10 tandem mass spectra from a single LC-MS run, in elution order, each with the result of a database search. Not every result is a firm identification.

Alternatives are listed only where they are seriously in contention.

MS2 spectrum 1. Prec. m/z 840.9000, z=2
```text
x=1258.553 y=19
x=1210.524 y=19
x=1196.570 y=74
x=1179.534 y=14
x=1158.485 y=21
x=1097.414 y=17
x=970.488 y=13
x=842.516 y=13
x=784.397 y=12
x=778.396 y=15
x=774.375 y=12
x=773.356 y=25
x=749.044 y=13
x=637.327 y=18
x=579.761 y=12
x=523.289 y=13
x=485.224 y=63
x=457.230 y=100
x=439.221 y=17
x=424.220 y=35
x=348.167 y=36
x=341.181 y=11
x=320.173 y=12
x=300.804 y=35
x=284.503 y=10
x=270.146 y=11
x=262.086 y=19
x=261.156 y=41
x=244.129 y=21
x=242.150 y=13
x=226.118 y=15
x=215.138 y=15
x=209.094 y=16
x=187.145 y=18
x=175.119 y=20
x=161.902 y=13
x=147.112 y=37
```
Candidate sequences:
1) LD[Dehydrated]HHPEWFNVYNK, probability 85%
Interpreted peaks: 147.112 -> y1+, 261.156 -> y2+, 424.220 -> y3+, 523.289 -> y4+, 637.327 -> y5+, 784.397 -> y6+, 970.488 -> y7+, 1196.570 -> y9+, 348.167 -> b3+, 485.224 -> b4+, 579.761 -> b9++, 244.129 -> y2-NH3+, 1179.534 -> y9-NH3+, 320.173 -> a3+, 457.230 -> a4+

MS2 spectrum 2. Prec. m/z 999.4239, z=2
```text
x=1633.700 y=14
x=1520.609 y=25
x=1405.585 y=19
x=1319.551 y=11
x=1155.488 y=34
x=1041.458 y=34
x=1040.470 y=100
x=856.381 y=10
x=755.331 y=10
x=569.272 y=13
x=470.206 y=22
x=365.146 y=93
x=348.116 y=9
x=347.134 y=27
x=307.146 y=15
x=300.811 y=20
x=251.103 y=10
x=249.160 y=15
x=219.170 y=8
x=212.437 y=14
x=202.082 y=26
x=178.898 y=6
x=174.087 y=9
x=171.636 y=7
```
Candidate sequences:
1) NSYIDSYDPSTGEVYC[Carbamidomethyl]K, probability 99%
Interpreted peaks: 307.146 -> y2+, 470.206 -> y3+, 569.272 -> y4+, 755.331 -> y6+, 856.381 -> y7+, 1040.470 -> y9+, 1155.488 -> y10+, 1405.585 -> y12+, 1520.609 -> y13+, 1633.700 -> y14+, 202.082 -> b2+, 365.146 -> b3+, 347.134 -> b3-H2O+, 348.116 -> b3-NH3+, 174.087 -> a2+, 251.103 -> SY internal

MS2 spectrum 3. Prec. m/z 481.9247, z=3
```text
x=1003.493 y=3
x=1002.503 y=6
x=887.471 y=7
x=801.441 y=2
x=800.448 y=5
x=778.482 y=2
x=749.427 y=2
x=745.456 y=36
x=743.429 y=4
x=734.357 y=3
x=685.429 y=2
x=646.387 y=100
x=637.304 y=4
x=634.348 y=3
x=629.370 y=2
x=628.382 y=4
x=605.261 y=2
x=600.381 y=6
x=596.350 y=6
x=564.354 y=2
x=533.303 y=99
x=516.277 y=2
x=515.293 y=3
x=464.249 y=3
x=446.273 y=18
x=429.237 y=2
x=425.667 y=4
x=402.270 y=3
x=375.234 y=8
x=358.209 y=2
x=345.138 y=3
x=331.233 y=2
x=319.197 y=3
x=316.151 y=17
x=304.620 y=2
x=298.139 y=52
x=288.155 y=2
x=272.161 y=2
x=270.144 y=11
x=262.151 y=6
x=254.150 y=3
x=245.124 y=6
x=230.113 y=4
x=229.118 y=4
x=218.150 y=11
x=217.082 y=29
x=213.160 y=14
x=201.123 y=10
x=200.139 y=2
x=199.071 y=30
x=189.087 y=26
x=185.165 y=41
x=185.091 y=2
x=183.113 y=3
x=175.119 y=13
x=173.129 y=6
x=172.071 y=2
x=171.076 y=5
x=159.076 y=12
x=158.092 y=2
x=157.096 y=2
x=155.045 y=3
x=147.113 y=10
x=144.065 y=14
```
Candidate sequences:
1) LVTGADSGFGHALAK, probability 99%
Interpreted peaks: 147.113 -> y1+, 218.150 -> y2+, 331.233 -> y3+, 402.270 -> y4+, 596.350 -> y6+, 800.448 -> y8+, 887.471 -> y9+, 1002.503 -> y10+, 213.160 -> b2+, 200.139 -> y2-H2O+, 201.123 -> y2-NH3+, 185.165 -> a2+

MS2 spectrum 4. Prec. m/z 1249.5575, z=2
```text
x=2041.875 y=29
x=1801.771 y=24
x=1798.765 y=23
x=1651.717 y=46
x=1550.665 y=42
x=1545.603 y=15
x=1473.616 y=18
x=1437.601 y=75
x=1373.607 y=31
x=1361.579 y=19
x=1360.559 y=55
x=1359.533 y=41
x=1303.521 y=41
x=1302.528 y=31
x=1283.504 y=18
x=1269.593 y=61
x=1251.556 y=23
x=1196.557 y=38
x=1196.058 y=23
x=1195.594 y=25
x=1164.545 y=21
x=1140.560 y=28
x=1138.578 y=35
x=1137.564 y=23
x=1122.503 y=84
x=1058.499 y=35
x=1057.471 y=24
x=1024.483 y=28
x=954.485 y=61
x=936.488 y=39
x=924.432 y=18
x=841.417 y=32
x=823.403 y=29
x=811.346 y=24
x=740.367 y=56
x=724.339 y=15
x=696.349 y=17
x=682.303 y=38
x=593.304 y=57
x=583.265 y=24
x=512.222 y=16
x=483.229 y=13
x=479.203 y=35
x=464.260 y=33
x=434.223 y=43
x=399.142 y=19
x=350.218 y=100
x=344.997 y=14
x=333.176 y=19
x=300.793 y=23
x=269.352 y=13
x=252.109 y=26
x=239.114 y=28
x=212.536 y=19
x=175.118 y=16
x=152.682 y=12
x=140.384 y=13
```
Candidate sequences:
1) THC[Carbamidomethyl]LALQEALGPGPGPTSDDGC[Carbamidomethyl]SR at M+2, probability 90%
Interpreted peaks: 175.118 -> y1+, 479.203 -> y4+, 1302.528 -> y13+, 1359.533 -> y14+, 239.114 -> b2+, 399.142 -> b3+, 512.222 -> b4+, 583.265 -> b5+, 696.349 -> b6+, 1024.483 -> b9+, 1137.564 -> b10+, 1303.521 -> y13+ iso1

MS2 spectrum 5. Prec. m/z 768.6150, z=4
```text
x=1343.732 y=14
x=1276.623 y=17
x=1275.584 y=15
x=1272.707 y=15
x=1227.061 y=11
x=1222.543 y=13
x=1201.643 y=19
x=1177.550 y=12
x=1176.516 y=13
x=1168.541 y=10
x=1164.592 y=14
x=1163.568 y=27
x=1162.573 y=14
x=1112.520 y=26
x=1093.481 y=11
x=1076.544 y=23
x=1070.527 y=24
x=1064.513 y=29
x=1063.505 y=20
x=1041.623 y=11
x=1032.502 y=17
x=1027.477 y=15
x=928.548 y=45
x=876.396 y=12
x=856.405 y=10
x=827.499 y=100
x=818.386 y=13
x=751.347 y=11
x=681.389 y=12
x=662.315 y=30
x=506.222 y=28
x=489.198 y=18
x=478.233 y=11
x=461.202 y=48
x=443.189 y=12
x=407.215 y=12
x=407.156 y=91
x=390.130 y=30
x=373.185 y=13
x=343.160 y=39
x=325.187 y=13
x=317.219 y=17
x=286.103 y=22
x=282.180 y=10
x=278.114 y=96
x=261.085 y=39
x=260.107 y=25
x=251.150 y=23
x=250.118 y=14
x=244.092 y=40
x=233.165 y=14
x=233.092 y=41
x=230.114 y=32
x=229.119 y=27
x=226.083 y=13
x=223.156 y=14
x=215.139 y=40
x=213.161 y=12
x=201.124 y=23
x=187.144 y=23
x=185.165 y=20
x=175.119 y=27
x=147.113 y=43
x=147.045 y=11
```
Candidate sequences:
1) YNEVLTQC[Carbamidomethyl]C[Carbamidomethyl]TESDKAAC[Carbamidomethyl]LTPK[Carbamidomethyl]LDAVK, probability 65%
Interpreted peaks: 147.113 -> y1+, 317.219 -> y3+, 827.499 -> y7+, 928.548 -> y8+, 1041.623 -> y9+, 1201.643 -> y10+, 1272.707 -> y11+, 1343.732 -> y12+, 1032.502 -> y18++, 1112.520 -> y19++, 1227.061 -> y21++, 818.386 -> y21+++, 278.114 -> b2+, 407.156 -> b3+, 506.222 -> b4+, 260.107 -> b2-H2O+, 261.085 -> b2-NH3+, 390.130 -> b3-NH3+, 489.198 -> b4-NH3+, 250.118 -> a2+, 185.165 -> VL-CO internal, 187.144 -> LT-CO internal, 201.124 -> EV-CO internal, 213.161 -> VL internal, 215.139 -> LT internal, 226.083 -> NE-H2O internal, 229.119 -> EV internal, 230.114 -> TQ internal, 244.092 -> NE internal, 343.160 -> NEV internal, 681.389 -> PK[Carbamidomethyl]LDAV internal

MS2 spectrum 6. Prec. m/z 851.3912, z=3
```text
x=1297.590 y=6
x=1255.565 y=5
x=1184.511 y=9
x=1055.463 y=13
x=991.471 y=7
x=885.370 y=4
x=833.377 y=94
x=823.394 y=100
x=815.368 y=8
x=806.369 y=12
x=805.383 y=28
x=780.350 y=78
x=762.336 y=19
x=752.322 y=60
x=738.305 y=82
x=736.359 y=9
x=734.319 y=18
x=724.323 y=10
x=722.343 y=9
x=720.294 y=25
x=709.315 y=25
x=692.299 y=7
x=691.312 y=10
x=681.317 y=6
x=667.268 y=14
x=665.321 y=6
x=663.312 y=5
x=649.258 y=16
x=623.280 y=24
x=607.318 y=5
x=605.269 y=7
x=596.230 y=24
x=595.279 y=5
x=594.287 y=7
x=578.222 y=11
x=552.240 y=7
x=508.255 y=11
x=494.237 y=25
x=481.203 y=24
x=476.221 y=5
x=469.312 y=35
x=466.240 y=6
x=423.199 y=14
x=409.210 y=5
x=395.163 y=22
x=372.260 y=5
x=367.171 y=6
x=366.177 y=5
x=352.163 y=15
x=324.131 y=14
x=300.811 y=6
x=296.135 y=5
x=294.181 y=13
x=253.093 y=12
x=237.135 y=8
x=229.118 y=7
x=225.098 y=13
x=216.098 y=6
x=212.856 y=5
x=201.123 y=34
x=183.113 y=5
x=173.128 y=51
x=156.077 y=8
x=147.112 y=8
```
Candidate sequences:
1) TVLSANADHM[Oxidation]AQIEGLM[Oxidation]DDVDFK, probability 40%
Interpreted peaks: 147.112 -> y1+, 294.181 -> y2+, 409.210 -> y3+, 885.370 -> y7+, 1055.463 -> y9+, 1184.511 -> y10+, 1297.590 -> y11+, 201.123 -> b2+, 1255.565 -> b12+, 991.471 -> y9-CH4SO+, 183.113 -> b2-H2O+, 173.128 -> a2+

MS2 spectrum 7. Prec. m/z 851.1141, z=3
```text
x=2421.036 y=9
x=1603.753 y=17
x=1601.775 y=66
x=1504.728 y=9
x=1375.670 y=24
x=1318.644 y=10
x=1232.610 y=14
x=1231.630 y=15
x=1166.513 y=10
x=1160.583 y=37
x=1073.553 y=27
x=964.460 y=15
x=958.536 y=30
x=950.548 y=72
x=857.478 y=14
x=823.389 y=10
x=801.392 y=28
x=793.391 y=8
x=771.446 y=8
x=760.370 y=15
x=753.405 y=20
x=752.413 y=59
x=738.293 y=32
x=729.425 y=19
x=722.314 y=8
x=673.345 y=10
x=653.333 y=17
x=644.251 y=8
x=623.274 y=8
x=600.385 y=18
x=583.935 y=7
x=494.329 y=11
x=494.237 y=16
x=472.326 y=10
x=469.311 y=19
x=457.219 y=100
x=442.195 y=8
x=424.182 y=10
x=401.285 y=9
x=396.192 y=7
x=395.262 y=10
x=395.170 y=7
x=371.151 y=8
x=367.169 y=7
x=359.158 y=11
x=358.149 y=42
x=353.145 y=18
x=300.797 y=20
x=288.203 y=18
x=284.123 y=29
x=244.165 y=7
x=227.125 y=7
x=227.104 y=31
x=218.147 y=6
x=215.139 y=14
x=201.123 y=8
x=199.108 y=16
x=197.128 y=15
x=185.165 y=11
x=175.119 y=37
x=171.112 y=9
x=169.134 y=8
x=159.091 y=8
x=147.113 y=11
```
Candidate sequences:
1) [Carbamidomethyl]-YHVPVVVVPEGSASDTQEQAILR, probability 65%
2) YH[Carbamidomethyl]VPVVVVPEGSASDTQEQAILR, probability 10%
These differ only in where the modification sits.
Interpreted peaks for the leading candidate: 175.119 -> y1+, 288.203 -> y2+, 401.285 -> y3+, 472.326 -> y4+, 600.385 -> y5+, 729.425 -> y6+, 857.478 -> y7+, 958.536 -> y8+, 1073.553 -> y9+, 1160.583 -> y10+, 1231.630 -> y11+, 1318.644 -> y12+, 1375.670 -> y13+, 1504.728 -> y14+, 1601.775 -> y15+, 801.392 -> y15++, 358.149 -> b2+, 457.219 -> b3+, 653.333 -> b5+, 752.413 -> b6+, 950.548 -> b8+, 169.134 -> VP-CO internal, 197.128 -> VP internal, 199.108 -> PE-CO internal, 227.104 -> PE internal, 284.123 -> PEG internal, 359.158 -> TQE internal, 395.262 -> VPVV internal, 442.195 -> PEGSA internal

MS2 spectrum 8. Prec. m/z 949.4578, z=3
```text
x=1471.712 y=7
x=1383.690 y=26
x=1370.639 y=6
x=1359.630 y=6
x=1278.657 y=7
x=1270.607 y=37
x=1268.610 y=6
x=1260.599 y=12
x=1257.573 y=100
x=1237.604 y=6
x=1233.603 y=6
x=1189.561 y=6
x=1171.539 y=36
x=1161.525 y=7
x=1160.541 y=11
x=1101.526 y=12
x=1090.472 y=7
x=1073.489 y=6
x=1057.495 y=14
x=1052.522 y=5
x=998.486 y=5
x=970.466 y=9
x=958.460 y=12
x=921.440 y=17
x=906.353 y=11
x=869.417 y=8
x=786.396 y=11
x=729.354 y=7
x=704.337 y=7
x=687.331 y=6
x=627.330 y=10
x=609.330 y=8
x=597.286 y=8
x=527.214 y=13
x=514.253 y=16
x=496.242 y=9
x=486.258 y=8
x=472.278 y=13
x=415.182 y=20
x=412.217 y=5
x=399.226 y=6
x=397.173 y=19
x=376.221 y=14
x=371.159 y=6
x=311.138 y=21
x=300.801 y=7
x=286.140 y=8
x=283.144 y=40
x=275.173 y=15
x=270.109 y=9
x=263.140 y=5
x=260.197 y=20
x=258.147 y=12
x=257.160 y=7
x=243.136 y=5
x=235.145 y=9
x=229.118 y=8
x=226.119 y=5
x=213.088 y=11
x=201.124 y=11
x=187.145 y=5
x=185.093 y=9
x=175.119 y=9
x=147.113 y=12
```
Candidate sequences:
1) YFAGWADKIHGQTIPSDGDVFTYTR at M+1, probability 85%
2) YFAGWADKIHGQ[Deamidated]TIPSDGDVFTYTR, probability 5%
A deamidated peptide is hard to tell from a heavier isotope of the unmodified one.
Interpreted peaks for the leading candidate: 175.119 -> y1+, 958.460 -> y8+, 1073.489 -> y9+, 1160.541 -> y10+, 1257.573 -> y11+, 1370.639 -> y12+, 1471.712 -> y13+, 311.138 -> b2+, 1052.522 -> b9+, 1189.561 -> b10+, 921.440 -> b8-H2O+, 729.354 -> b13-H2O++, 786.396 -> b14-NH3++, 283.144 -> a2+, 399.226 -> TIPS internal

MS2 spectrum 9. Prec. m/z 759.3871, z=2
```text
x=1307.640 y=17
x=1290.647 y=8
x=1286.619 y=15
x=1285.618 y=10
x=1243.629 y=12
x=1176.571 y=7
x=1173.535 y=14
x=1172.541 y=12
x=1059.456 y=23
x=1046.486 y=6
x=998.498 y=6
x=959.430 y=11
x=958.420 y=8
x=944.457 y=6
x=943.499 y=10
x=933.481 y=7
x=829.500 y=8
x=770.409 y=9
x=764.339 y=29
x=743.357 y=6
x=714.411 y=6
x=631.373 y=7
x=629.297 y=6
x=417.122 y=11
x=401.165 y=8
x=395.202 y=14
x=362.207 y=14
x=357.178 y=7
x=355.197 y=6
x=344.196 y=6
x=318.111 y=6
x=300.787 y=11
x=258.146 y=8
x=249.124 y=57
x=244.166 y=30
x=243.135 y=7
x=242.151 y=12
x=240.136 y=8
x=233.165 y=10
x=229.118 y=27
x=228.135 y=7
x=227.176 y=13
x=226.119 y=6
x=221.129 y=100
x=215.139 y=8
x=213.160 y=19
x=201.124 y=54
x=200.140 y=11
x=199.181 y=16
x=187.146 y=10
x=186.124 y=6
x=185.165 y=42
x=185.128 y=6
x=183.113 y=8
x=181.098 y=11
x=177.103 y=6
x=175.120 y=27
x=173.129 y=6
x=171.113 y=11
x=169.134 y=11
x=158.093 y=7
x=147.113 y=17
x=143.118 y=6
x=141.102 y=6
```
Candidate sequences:
1) DILDQYHIFEPK, probability 99%
Interpreted peaks: 147.113 -> y1+, 244.166 -> y2+, 770.409 -> y6+, 933.481 -> y7+, 1176.571 -> y9+, 229.118 -> b2+, 998.498 -> b8+, 355.197 -> y3-H2O+, 629.297 -> b10-NH3++, 201.124 -> a2+

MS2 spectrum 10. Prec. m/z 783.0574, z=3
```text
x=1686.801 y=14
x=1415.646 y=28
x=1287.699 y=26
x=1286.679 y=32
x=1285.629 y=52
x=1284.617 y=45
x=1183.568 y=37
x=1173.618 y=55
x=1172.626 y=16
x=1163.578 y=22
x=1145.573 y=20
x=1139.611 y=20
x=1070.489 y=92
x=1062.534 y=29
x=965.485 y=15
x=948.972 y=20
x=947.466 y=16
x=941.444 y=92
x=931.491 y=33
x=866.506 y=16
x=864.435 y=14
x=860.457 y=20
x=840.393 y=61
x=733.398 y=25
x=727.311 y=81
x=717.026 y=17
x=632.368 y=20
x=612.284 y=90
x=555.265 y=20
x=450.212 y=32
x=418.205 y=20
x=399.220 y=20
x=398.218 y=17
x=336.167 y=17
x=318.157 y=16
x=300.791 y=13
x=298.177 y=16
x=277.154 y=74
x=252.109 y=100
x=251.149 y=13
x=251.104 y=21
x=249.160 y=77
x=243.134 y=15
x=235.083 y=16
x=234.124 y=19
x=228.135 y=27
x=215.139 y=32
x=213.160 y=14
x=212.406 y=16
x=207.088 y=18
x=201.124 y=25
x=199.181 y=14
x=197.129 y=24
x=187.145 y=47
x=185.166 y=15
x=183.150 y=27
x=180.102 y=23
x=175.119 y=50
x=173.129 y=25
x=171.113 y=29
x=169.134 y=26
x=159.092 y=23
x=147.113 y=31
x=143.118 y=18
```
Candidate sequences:
1) TPHNPISLAMTLETLDGHQDR at M+1, probability 99%
Interpreted peaks: 175.119 -> y1+, 418.205 -> y3+, 555.265 -> y4+, 612.284 -> y5+, 727.311 -> y6+, 840.393 -> y7+, 941.444 -> y8+, 1070.489 -> y9+, 1183.568 -> y10+, 1284.617 -> y11+, 1415.646 -> y12+, 1686.801 -> y15+, 948.972 -> y17++, 336.167 -> b3+, 450.212 -> b4+, 860.457 -> b8+, 931.491 -> b9+, 1062.534 -> b10+, 1163.578 -> b11+, 318.157 -> b3-H2O+, 1145.573 -> b11-H2O+, 171.113 -> a2+, 173.129 -> IS-CO internal, 187.145 -> TL-CO internal, 197.129 -> TL-H2O internal, 201.124 -> IS internal, 215.139 -> TL internal, 243.134 -> LE internal, 252.109 -> HN internal, 298.177 -> PIS internal, 1285.629 -> y11+ iso1

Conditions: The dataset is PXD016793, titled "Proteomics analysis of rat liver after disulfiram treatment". organism=Rattus norvegicus. The protease used was trypsin. For these measurements the instrument was Q Exactive and fragmentation was done by HCD.